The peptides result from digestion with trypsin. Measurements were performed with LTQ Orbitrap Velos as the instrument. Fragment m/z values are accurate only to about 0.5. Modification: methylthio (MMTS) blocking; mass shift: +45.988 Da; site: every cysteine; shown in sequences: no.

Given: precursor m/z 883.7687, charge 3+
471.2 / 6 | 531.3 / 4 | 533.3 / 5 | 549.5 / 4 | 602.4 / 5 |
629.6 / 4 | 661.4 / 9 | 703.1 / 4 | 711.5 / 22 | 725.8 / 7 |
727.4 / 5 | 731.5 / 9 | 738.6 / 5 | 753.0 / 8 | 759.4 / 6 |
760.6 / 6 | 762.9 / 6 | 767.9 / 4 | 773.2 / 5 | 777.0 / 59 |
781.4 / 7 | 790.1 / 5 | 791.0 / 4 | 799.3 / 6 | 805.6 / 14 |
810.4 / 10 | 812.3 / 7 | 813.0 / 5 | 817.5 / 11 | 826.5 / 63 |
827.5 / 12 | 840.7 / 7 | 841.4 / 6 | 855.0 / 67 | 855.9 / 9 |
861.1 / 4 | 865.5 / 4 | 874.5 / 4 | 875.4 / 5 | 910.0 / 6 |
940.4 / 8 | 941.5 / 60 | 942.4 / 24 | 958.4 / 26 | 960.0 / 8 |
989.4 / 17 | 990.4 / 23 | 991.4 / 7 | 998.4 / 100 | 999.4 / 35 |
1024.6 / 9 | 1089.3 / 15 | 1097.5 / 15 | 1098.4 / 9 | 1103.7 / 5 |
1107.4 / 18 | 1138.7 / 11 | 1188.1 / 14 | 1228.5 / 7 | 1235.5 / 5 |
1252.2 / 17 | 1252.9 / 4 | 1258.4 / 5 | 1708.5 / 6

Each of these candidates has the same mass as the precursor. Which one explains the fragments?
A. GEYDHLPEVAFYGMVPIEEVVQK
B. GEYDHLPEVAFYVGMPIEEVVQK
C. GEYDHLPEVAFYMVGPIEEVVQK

Option: C; peptide: GEYDHLPEVAFYMVGPIEEVVQK.

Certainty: 99%
Ions assigned: y_5 at 602.4, b_11++ at 629.6, b_12++ at 711.5, y_6 at 731.5, b_13++ at 777.0, y_14++ at 805.6, b_7 at 812.3, b_14-H2O++ at 817.5, b_14++ at 826.5, y_15++ or b_15++ at 855.0, y_8 at 941.5, y_8 isotope at 942.4, b_17++ at 960.0, y_9 at 998.4, y_9 isotope at 999.4, y_18++ or b_18++ at 1024.6, b_19++ at 1089.3, y_10 at 1097.5, y_10 isotope at 1098.4, b_20++ at 1138.7, b_21++ at 1188.1, y_11 at 1228.5, b_22++ at 1252.2, b_11 at 1258.4